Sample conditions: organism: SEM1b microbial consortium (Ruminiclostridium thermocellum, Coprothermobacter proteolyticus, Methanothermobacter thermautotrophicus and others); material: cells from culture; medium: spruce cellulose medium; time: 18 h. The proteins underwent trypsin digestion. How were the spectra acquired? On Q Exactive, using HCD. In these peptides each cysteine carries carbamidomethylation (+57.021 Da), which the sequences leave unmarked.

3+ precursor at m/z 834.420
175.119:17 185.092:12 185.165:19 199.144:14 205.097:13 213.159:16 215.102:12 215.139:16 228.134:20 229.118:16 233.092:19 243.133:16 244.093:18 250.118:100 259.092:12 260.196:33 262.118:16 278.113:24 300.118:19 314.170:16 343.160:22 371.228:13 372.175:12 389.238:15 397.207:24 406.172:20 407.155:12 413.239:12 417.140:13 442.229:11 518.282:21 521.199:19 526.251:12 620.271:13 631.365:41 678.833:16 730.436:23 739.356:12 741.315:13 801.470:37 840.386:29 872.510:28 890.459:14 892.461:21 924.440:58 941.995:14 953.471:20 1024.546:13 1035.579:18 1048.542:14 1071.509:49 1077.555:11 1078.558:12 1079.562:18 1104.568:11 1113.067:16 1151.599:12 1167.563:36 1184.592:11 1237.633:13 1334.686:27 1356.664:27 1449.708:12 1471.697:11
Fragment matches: nothing assigned
Proposed sequence: unknown